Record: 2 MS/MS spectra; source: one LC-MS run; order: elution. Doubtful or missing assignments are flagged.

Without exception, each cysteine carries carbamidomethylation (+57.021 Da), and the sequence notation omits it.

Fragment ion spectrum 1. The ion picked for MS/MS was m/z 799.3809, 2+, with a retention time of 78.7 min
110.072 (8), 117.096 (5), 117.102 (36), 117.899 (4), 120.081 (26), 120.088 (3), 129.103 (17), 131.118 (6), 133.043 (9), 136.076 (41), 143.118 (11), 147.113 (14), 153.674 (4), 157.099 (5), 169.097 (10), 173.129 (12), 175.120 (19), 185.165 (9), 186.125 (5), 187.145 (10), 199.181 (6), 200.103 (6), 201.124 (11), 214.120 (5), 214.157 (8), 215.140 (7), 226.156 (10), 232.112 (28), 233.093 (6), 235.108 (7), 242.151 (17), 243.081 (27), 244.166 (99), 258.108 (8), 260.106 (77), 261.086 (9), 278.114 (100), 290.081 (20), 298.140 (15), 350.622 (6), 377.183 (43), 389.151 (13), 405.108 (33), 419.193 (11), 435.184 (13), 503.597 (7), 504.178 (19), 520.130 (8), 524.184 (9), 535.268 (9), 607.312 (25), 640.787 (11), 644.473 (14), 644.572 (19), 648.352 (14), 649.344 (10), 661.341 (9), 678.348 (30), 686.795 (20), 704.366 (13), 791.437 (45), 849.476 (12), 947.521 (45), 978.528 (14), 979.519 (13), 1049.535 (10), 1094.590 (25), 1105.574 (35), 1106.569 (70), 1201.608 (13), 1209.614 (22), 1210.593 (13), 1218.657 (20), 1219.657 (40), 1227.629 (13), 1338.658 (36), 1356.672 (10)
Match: no reliable match
Part of the spectrum fits: YNVLGAETVLTQMR (2+), giving 175.120 y1, 278.114 b2, 377.183 b3, 535.268 y4, 648.352 y5, 1105.574 y10, 1218.657 y11

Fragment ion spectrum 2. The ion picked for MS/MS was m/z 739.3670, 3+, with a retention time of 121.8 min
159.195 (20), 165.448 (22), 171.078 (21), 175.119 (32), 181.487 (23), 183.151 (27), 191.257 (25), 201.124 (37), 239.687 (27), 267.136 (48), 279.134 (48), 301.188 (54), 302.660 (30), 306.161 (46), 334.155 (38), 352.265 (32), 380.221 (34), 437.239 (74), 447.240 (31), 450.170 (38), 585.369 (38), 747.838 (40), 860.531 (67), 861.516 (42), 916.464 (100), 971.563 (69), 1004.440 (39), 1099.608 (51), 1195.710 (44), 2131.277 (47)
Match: not identified

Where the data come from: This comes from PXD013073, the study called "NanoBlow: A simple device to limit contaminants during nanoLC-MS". Species sampled: Mus musculus. Whole mouse brain lysed in SDC, reduced/alkylated, trypsin digested, HLB-SPE cleanup; Easy-nLC 1000 with 7 cm C18-AQ column, 12 or 120 min gradients, Q Exactive positive mode, top-15 DDA HCD. Experimental condition: material: brain tryptic digest; dose: 100 ng peptide injected. Protease used: trypsin. Measured on Q Exactive (HCD).